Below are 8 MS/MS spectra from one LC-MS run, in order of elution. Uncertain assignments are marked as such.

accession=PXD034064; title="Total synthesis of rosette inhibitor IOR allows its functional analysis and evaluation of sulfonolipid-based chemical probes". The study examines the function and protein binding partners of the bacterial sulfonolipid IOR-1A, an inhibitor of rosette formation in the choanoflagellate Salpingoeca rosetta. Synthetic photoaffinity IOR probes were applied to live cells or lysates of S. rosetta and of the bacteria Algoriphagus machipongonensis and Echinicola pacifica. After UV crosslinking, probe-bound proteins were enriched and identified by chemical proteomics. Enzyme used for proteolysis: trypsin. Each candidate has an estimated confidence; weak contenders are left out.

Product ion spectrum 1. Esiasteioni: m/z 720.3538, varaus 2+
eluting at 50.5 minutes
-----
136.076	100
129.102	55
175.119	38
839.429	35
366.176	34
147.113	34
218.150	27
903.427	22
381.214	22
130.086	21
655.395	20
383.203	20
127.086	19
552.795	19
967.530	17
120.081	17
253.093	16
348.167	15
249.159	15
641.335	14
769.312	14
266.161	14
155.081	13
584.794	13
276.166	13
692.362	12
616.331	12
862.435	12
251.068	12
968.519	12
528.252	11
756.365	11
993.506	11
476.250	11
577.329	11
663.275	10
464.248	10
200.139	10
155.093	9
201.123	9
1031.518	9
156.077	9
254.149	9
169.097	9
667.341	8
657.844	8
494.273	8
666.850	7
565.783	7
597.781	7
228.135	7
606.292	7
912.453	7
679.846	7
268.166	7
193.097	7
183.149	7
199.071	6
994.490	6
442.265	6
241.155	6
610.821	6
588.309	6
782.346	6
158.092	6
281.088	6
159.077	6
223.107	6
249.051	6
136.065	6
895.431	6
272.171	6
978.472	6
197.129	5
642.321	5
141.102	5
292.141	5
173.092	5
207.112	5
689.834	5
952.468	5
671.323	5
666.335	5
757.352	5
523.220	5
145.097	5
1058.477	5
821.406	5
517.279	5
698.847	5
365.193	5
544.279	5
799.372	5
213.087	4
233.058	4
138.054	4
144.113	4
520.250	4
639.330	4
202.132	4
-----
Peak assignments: 147.11 = y1 +K | 218.15 = y2 +A | 381.21 = y3 +Y | 528.25 = y4 +M[Oxidation] | 641.34 = y5 +L | 756.37 = y6 +D | 903.43 = y7 +F | 606.29 = y9++ +HK[Carbamyl] | 366.18 = b3 +LDH | 799.37 = b6 +K[Carbamyl]FD | 912.45 = b7 +L | 129.10 = y1-H2O | 130.09 = y1-NH3 | 200.14 = y2-H2O | 464.25 = y4-CH4SO | 692.36 = y6-CH4SO | 839.43 = y7-CH4SO | 597.78 = y9-NH3++ | 348.17 = b3-H2O | 520.25 = b4-NH3 | 666.34 = b5-H2O | 782.35 = b6-NH3 | 895.43 = b7-NH3 | 201.12 = a2 | 523.22 = int(FDLM[Oxidation]) | 120.08 = F immonium | 136.08 = Y immonium
Sequences that fit:
- LDHK[Carbamyl]FDLM[Oxidation]YAK, 0.90

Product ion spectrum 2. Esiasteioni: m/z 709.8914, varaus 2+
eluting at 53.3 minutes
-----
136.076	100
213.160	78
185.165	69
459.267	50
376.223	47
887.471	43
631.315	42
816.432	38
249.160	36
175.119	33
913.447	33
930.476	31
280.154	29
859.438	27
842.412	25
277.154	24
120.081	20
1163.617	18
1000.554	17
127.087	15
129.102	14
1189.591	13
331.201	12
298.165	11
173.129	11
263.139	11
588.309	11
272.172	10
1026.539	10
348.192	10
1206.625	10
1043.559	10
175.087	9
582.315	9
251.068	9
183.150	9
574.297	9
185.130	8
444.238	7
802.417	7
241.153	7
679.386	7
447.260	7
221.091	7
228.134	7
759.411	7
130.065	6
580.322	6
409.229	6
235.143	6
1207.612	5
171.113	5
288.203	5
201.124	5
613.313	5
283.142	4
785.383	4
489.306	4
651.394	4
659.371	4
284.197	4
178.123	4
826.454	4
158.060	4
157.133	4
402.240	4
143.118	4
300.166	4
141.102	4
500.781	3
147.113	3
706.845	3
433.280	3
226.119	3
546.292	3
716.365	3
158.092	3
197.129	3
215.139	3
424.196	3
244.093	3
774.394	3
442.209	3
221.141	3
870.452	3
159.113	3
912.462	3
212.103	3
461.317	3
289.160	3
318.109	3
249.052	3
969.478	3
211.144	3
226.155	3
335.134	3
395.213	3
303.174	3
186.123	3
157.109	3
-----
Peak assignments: 175.12 = y1 +R | 288.20 = y2 +I | 459.27 = y4 +GN | 574.30 = y5 +D | 631.32 = y6 +G | 802.42 = y7 +K[Carbamyl] | 859.44 = y8 +G | 930.48 = y9 +A | 1043.56 = y10 +L | 1206.63 = y11 +Y | 213.16 = b2 +IV | 376.22 = b3 +Y | 489.31 = b4 +L | 157.11 = y1-H2O | 158.09 = y1-NH3 | 785.38 = y7-NH3 | 842.41 = y8-NH3 | 912.46 = y9-H2O | 913.45 = y9-NH3 | 1026.54 = y10-NH3 | 1189.59 = y11-NH3 | 185.17 = a2 | 157.13 = int(LA-CO) | 185.13 = int(LA) | 228.13 = int(NI) | 235.14 = int(VY-CO) | 249.16 = int(YL-CO) | 263.14 = int(VY) | 277.15 = int(YL) | 300.17 = int(AGK[Carbamyl]) | 348.19 = int(YLA) | 447.26 = int(VYLA) | 136.08 = Y immonium
Sequences that fit:
- IVYLAGK[Carbamyl]GDGNIR, 0.90

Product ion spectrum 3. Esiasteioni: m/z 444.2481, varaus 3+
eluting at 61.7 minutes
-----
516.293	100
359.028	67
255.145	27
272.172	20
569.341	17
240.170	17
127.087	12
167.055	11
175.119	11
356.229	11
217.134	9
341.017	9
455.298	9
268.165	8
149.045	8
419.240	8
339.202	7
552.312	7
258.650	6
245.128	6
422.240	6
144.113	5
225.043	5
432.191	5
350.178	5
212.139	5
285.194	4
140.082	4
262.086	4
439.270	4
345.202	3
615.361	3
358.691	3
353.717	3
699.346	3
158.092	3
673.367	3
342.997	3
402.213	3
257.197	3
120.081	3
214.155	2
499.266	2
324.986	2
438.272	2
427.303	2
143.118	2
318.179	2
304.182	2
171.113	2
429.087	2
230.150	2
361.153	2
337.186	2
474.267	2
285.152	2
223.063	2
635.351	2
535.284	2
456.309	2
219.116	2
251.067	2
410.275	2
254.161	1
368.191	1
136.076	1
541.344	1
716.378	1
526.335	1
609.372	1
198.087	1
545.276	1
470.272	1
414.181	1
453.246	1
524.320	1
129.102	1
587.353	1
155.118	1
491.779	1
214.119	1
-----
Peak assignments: 175.12 = y1 +R | 272.17 = y2 +P | 419.24 = y3 +F | 516.29 = y4 +P | 258.65 = y4++ | 615.36 = y5 +V | 285.19 = b2 +[Carbamyl]-KL | 356.23 = b3 +A | 455.30 = b4 +V | 569.34 = b5 +N | 716.38 = b6 +M[Oxidation] | 358.69 = b6++ | 158.09 = y1-NH3 | 254.16 = y2-H2O | 255.15 = y2-NH3 | 402.21 = y3-NH3 | 499.27 = y4-NH3 | 268.17 = b2-NH3 | 339.20 = b3-NH3 | 438.27 = b4-NH3 | 552.31 = b5-NH3 | 699.35 = b6-NH3 | 350.18 = b6-NH3++ | 144.11 = a1 | 257.20 = a2 | 427.30 = a4 | 541.34 = a5 | 143.12 = int(AV-CO) | 171.11 = int(AV) | 214.12 = int(VN) | 217.13 = int(PF-CO) | 245.13 = int(PF) | 262.09 = int(NM[Oxidation]) | 361.15 = int(VNM[Oxidation]) | 432.19 = int(AVNM[Oxidation]) | 120.08 = F immonium
Sequences that fit:
- [Carbamyl]-KLAVNM[Oxidation]VPFPR, 0.55
- K[Carbamyl]LAVNM[Oxidation]VPFPR, 0.35
Too few site-determining ions to place the modification firmly.

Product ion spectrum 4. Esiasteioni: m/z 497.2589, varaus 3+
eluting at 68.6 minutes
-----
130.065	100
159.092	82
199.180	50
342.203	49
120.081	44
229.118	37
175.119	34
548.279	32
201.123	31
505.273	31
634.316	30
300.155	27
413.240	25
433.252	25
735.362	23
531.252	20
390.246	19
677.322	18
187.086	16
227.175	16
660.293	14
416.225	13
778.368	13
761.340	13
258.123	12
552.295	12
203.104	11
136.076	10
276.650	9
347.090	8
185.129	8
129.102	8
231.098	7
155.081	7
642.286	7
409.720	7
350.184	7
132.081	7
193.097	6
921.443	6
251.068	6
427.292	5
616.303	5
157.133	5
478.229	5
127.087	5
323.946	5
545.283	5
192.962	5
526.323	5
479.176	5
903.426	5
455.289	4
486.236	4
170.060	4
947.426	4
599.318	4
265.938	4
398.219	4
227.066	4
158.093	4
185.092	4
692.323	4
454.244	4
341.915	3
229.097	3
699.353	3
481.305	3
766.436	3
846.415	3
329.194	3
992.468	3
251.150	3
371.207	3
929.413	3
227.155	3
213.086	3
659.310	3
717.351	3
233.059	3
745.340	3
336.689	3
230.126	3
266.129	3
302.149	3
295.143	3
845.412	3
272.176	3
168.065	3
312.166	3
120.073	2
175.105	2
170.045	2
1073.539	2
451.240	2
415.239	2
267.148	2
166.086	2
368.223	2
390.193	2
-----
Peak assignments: 175.12 = y1 +R | 433.25 = y3 +SK[Carbamyl] | 548.28 = y4 +D | 677.32 = y5 +E | 778.37 = y6 +T | 227.18 = b2 +IL | 342.20 = b3 +D | 455.29 = b4 +L | 526.32 = b5 +A | 158.09 = y1-NH3 | 329.19 = y2-NH3 | 415.24 = y3-H2O | 416.23 = y3-NH3 | 531.25 = y4-NH3 | 266.13 = y4-NH3++ | 659.31 = y5-H2O | 660.29 = y5-NH3 | 761.34 = y6-NH3 | 947.43 = y7-NH3 | 199.18 = a2 | 427.29 = a4 | 300.16 = int(DLA) | 371.21 = int(LAW) | 413.24 = int(LDLA) | 486.24 = int(DLAW) | 159.09 = W immonium
Sequences that fit:
- ILDLAWTEDSK[Carbamyl]R, 0.90

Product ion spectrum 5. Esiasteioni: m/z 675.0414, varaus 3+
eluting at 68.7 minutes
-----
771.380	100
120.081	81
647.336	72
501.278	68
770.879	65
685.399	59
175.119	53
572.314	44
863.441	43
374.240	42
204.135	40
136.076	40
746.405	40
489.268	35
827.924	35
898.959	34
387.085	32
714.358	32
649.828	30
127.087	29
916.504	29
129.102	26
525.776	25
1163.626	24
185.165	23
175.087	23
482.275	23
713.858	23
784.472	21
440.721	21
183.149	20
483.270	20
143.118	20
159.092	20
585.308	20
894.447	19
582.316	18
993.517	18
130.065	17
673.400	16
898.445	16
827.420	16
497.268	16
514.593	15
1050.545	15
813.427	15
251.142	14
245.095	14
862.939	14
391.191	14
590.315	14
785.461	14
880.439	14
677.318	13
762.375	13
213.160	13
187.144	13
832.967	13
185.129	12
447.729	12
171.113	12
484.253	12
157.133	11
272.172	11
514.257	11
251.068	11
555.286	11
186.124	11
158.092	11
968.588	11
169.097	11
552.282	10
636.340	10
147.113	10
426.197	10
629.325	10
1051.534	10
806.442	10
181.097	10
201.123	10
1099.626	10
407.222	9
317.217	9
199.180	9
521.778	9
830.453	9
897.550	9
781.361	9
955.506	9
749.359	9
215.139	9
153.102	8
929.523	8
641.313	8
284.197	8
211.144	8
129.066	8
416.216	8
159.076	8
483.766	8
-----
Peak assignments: 147.11 = y1 +K | 204.14 = y2 +G | 317.22 = y3 +I | 374.24 = y4 +G | 489.27 = y5 +N[Deamidated] | 590.32 = y6 +T | 647.34 = y7 +G | 746.41 = y8 +V | 916.50 = y10 +GL | 832.97 = y17++ | 211.14 = b2 +LP | 894.45 = b8 | 447.73 = b8++ | 993.52 = b9 +V | 497.27 = b9++ | 1163.63 = b11 +LG | 582.32 = b11++ | 129.10 = y1-H2O | 186.12 = y2-H2O | 629.33 = y7-H2O | 830.45 = b8-CH4SO | 929.52 = b9-CH4SO | 1099.63 = b11-CH4SO | 183.15 = a2 | 284.20 = int(LGL)
Sequences that fit:
- LPM[Oxidation]PRPGEVLGLVGTN[Deamidated]GIGK as its M+1 isotope, 0.75

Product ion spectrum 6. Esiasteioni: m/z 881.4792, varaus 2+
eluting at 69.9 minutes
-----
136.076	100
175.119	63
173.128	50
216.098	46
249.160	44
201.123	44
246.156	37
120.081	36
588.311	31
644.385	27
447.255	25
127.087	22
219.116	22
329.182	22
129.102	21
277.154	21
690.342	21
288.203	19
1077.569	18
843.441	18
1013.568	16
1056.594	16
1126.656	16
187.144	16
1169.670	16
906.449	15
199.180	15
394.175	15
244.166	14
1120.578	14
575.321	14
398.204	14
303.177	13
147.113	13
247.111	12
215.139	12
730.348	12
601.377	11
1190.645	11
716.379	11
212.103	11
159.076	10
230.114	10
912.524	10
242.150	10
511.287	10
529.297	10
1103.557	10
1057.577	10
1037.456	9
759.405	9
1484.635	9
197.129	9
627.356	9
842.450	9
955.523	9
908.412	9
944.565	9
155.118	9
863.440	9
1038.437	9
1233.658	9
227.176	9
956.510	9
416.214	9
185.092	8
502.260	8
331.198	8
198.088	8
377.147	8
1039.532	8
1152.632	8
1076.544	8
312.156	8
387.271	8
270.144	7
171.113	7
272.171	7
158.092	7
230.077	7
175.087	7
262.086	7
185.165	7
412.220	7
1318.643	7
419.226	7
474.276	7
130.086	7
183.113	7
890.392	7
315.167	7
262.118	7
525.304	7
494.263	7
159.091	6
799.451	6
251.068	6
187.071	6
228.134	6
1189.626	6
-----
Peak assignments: 175.12 = y1 +R | 303.18 = y2 +Q | 474.28 = y3 +K[Carbamyl] | 644.39 = y5 +GL | 759.41 = y6 +D | 906.45 = y7 +M[Oxidation] | 1120.58 = y9 +TL | 1233.66 = y10 +L | 201.12 = b2 +TV | 416.21 = b4 +SQ | 529.30 = b5 +L | 158.09 = y1-NH3 | 627.36 = y5-NH3 | 842.45 = y7-CH4SO | 1103.56 = y9-NH3 | 1169.67 = y10-CH4SO | 183.11 = b2-H2O | 270.14 = b3-H2O | 398.20 = b4-H2O | 511.29 = b5-H2O | 173.13 = a2 | 315.17 = int(VSQ) | 329.18 = int(SQL)
Sequences that fit:
- TVSQLLTLM[Oxidation]DGLK[Carbamyl]QR, 0.90

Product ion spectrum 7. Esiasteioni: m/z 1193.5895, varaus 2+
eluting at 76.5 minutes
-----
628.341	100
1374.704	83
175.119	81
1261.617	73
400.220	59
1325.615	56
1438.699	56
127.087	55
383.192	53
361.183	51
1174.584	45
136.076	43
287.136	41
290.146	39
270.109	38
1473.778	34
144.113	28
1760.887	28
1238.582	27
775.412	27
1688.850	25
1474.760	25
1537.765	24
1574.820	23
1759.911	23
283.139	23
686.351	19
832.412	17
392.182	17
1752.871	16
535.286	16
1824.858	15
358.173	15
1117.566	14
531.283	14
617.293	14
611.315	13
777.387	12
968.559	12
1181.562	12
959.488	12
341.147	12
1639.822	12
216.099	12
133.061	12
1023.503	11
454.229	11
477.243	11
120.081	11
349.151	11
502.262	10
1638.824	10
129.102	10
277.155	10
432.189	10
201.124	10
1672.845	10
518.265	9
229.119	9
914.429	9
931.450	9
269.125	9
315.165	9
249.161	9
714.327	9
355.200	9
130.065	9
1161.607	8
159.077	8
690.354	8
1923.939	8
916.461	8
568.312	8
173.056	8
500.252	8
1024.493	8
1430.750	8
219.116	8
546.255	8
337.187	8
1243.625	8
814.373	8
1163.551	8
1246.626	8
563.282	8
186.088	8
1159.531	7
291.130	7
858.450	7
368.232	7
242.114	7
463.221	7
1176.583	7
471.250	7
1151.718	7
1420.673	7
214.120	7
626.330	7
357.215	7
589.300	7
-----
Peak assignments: 175.12 = y1 +R | 290.15 = y2 +D | 361.18 = y3 +A | 628.34 = y6 +PGI | 775.41 = y7 +F | 1181.56 = y11 | 1238.58 = y12 +G | 1325.62 = y13 +S | 1438.70 = y14 +L | 1537.77 = y15 +V | 1638.82 = y16 +T | 1752.87 = y17 +N | 287.14 = b2 +K[Carbamyl]D | 400.22 = b3 +L | 563.28 = b4 +Y | 611.32 = y6-NH3 | 858.45 = y8-CH4SO | 959.49 = y9-CH4SO | 1117.57 = y11-CH4SO | 1163.55 = y11-H2O | 1174.58 = y12-CH4SO | 1261.62 = y13-CH4SO | 1374.70 = y14-CH4SO | 1473.78 = y15-CH4SO | 1574.82 = y16-CH4SO | 1688.85 = y17-CH4SO | 269.13 = b2-H2O | 270.11 = b2-NH3 | 383.19 = b3-NH3 | 546.26 = b4-NH3 | 617.29 = b5-NH3 | 931.45 = b8-NH3 | 144.11 = a1 | 535.29 = a4 | 159.08 = int(GT) | 186.09 = int(AN) | 201.12 = int(TV) | 216.10 = int(NT) | 229.12 = int(DL) | 249.16 = int(LY-CO) | 277.16 = int(LY) | 315.17 = int(NTV) | 349.15 = int(YAN) | 357.22 = int(VLSG) | 392.18 = int(DLY) | 454.23 = int(PGIAD) | 463.22 = int(DLYA) | 120.08 = F immonium | 136.08 = Y immonium | 1639.82 = y16 M+1
Sequences that fit:
- K[Carbamyl]DLYANTVLSGGTTM[Oxidation]FPGIADR, 0.75
- [Carbamyl]-KDLYANTVLSGGTTM[Oxidation]FPGIADR, 0.15
Too few site-determining ions to place the modification firmly.

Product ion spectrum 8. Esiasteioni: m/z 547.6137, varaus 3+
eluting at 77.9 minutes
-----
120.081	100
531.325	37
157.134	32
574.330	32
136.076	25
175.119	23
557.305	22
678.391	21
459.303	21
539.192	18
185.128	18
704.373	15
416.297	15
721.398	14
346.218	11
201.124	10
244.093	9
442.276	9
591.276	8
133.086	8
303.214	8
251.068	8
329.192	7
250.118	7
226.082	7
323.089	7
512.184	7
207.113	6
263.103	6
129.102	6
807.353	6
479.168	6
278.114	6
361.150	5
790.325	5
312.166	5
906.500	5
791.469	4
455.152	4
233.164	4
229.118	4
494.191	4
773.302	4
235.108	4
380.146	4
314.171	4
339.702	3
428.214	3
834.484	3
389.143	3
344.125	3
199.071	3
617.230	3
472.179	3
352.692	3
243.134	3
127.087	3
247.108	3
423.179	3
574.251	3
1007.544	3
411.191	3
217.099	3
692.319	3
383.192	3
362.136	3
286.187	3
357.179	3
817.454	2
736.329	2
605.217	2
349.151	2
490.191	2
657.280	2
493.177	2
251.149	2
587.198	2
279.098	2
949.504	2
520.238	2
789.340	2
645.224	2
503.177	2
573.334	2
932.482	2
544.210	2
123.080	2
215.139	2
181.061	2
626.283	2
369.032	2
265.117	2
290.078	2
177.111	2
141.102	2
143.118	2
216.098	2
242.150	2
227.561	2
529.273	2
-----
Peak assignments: 175.12 = y1 +R | 346.22 = y2 +K[Carbamyl] | 459.30 = y3 +I | 574.33 = y4 +D | 721.40 = y5 +F | 834.48 = y6 +L | 949.50 = y7 +D | 185.13 = b2 +AL | 314.17 = b3 +E | 428.21 = b4 +N | 591.28 = b5 +Y | 692.32 = b6 +T | 807.35 = b7 +D | 329.19 = y2-NH3 | 442.28 = y3-NH3 | 557.31 = y4-NH3 | 704.37 = y5-NH3 | 352.69 = y5-NH3++ | 817.45 = y6-NH3 | 932.48 = y7-NH3 | 411.19 = b4-NH3 | 574.25 = b5-NH3 | 789.34 = b7-H2O | 790.33 = b7-NH3 | 157.13 = a2 | 201.12 = int(DL-CO) | 215.14 = int(LE-CO) | 216.10 = int(EN-CO) | 226.08 = int(EN-H2O) | 229.12 = int(DL) | 235.11 = int(FD-CO) | 243.13 = int(LE) | 244.09 = int(EN) | 247.11 = int(YT-H2O) | 250.12 = int(NY-CO) | 263.10 = int(FD) | 265.12 = int(YT) | 278.11 = int(NY) | 357.18 = int(LEN) | 362.14 = int(YTD-H2O) | 380.15 = int(YTD) | 494.19 = int(NYTD) | 520.24 = int(LENY) | 120.08 = F immonium | 136.08 = Y immonium
Sequences that fit:
- ALENYTDLFDIK[Carbamyl]R, 0.90